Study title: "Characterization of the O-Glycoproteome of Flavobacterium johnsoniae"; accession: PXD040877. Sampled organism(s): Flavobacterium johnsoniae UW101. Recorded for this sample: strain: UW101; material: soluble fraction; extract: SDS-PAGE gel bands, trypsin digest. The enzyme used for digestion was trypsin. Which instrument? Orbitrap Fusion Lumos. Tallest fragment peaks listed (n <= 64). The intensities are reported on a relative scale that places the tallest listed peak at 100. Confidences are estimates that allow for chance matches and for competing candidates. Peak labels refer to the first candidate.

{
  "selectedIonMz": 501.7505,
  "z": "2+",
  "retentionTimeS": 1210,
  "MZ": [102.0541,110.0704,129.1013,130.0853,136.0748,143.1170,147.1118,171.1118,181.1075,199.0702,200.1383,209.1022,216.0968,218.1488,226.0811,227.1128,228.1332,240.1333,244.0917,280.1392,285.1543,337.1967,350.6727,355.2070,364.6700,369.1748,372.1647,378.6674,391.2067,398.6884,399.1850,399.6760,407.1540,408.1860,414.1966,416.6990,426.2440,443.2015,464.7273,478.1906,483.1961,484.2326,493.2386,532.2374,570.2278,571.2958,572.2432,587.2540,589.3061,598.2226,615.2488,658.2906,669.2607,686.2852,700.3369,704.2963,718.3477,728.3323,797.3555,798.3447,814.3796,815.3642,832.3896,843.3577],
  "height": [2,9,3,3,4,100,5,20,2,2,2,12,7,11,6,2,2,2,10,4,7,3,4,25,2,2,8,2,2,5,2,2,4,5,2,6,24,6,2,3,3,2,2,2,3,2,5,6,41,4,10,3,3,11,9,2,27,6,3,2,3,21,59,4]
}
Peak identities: 102.05 -> imm(E) | 110.07 -> imm(H) | 129.10 -> y1-H2O+ | 130.09 -> y1-NH3+ | 136.07 -> imm(Y) | 143.12 -> a2+ | 147.11 -> y1+ | 171.11 -> b2+ | 181.11 -> internal-AH-CO | 200.14 -> y2-H2O+ | 209.10 -> internal-AH | 216.10 -> internal-NE-CO | 218.15 -> y2+ | 226.08 -> internal-NE-H2O | 228.13 -> internal-LN | 244.09 -> internal-NE | 280.14 -> internal-AHA | 285.15 -> b3+ | 337.20 -> y3-H2O+ | 350.67 -> y6-H2O++ | 355.21 -> y3+ | 372.16 -> internal-YAH | 407.15 -> internal-NEY | 408.19 -> y7-NH3++ | 414.20 -> b4+ | 416.70 -> y7++ | 426.24 -> y4+ | 443.20 -> internal-YAHA | 464.73 -> y8-NH3++ | 478.19 -> internal-NEYA | 493.24 -> p-NH3++ | 589.31 -> y5+ | 700.34 -> y6-H2O+ | 718.35 -> y6+ | 814.38 -> y7-H2O+ | 815.36 -> y7-NH3+ | 832.39 -> y7+
Assignment: GLNEYAHAK - 0.99
Modifications: none; Molecular formula: C44H67N13O14; Theoretical neutral mass: 1001.4930 Da; Matched intensity: 83%; Bonds covered: 7 of 8; Precursor neutral mass: 1001.486 Da; Residues the ladder does not order: G1-L2